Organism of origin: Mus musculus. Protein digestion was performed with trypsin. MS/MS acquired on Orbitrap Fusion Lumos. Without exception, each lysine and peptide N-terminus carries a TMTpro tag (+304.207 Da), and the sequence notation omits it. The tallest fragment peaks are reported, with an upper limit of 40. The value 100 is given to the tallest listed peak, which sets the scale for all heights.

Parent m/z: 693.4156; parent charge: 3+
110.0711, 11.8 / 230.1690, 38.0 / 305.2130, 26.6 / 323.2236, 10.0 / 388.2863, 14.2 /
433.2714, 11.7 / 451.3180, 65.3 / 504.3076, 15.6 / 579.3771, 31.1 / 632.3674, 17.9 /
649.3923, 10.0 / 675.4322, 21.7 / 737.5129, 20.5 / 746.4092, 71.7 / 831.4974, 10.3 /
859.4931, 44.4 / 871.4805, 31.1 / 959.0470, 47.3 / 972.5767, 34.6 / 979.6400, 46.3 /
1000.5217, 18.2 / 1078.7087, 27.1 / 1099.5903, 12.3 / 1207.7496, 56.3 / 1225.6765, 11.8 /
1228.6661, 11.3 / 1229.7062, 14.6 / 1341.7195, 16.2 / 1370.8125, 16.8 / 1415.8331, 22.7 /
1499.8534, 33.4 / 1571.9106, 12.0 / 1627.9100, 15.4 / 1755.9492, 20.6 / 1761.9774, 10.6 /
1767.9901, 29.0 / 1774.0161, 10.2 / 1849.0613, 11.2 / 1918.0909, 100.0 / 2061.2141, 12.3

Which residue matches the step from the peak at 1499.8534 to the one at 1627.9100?
Gap: 128.0566 | Match: glutamine (Q) | Residue mass: 128.0586

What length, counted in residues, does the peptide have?
9 residues.

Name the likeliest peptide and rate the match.
1. KLEVEYEQK - very high, 99%

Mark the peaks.
451.3180 → y1
579.3771 → y2
871.4805 → y4
1000.5217 → y5
1099.5903 → y6
1341.7195 → y8
737.5129 → b1
979.6400 → b3
1078.7087 → b4
1207.7496 → b5
1370.8125 → b6
1499.8534 → b7
1627.9100 → b8
305.2130 → intact tag

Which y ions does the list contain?
y1, y2, y4, y5, y6 and y8.

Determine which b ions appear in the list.
b1, b3, b4, b5, b6, b7 and b8.

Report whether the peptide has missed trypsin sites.
1 in total, after K1.

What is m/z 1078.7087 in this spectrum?
m/z 1078.7087 represents b4, namely the first 4 residues (KLEV), charge 1+.